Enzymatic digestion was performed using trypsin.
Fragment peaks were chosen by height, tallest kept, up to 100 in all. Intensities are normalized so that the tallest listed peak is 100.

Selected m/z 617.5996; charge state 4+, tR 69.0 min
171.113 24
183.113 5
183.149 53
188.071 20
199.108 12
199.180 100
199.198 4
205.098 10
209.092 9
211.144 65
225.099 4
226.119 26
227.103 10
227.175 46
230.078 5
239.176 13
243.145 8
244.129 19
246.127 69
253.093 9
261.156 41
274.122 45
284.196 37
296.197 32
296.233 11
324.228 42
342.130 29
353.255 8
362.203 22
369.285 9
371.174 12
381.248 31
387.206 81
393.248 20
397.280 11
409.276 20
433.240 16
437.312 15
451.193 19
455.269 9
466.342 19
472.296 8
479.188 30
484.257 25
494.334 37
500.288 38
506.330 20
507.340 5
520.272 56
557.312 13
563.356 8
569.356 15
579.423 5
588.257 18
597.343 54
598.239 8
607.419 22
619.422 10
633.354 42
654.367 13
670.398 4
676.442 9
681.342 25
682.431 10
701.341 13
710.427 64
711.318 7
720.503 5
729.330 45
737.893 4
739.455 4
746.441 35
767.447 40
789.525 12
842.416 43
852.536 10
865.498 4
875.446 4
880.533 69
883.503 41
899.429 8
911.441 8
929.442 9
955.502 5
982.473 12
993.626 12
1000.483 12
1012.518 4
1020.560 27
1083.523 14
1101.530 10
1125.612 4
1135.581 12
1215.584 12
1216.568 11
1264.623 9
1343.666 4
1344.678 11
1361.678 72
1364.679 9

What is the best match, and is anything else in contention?
  ILC[+57.0215]LPLIGIIPEDHHIISATNK - 0.99

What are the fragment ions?
y2 261.156
y3 362.203
y4 433.240
y5 520.272
y6 633.354
y7 746.441
y8 883.503
y9 1020.560
y10 1135.581
y11 1264.623
y12 1361.678
y12^2 681.342
y13^2 737.893
b2 227.175
b3 387.206
b4 500.288
b5 597.343
b6 710.427
b8 880.533
y2-H2O 243.145
y2-NH3 244.129
y12-H2O 1343.666
a2 199.180
a4 472.296
a6 682.431
a8 852.536
int(IG) 171.113
int(LP-CO) 183.149
int(PE-CO) 199.108
int(PE-H2O) 209.092
int(LP) 211.144
int(DH-CO) 225.099
int(PE) 227.103
int(LC[+57.0215]-CO) 246.127
int(DH) 253.093
int(LC[+57.0215]) 274.122
int(LIG) 284.196
int(LPL) 324.228
int(PED) 342.130
int(C[+57.0215]LP) 371.174
int(PLIG) 381.248
int(LIGI) 397.280
int(LPLI) 437.312
int(PEDH) 479.188
int(LC[+57.0215]LP) 484.257
int(PLIGI) 494.334
int(PLIGII) 607.419
int(PEDHHI) 729.330

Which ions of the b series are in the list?
b2, b3, b4, b5, b6 and b8.